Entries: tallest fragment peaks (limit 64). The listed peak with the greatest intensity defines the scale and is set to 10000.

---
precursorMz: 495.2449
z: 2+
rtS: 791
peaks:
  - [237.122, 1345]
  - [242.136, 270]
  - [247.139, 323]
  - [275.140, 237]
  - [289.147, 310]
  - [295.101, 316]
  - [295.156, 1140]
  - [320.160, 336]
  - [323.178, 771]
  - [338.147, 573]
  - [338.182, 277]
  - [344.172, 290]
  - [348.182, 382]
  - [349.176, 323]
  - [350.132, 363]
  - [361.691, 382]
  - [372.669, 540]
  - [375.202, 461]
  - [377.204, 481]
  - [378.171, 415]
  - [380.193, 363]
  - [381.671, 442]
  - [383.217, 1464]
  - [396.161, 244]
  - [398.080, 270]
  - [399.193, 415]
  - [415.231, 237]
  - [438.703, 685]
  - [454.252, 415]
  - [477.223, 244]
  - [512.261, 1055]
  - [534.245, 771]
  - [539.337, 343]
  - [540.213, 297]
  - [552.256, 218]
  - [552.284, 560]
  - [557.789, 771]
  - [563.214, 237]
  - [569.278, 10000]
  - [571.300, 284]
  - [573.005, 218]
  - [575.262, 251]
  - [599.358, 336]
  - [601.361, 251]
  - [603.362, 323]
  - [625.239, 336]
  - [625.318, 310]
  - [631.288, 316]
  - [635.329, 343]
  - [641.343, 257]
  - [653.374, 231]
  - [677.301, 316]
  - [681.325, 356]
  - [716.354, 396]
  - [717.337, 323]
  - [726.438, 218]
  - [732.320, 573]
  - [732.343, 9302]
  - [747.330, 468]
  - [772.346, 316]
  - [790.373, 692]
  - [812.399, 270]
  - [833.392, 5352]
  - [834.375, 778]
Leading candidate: GVTYGEAHR (99%)
Modified residues: none
Monoisotopic mass: 988.4726 Da
Species: Caulobacter vibrioides
Measured neutral mass: 988.475 Da
Residues whose order the peaks leave open: G1-V2, A7-R9
Interpreted peaks: y5 = 569.278, y6 = 732.343, y7 = 833.392, y3 = 383.217, y2-NH3 = 295.156, y4 = 512.261, int. EAH = 338.147, y5-NH3 = 552.256

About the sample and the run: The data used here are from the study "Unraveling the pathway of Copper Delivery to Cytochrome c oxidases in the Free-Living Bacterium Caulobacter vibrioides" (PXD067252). Organism(s): Caulobacter vibrioides NA1000. The sample: strain: NA1000; material: whole cells. The sample was digested using trypsin. Instrument | timsTOF Pro.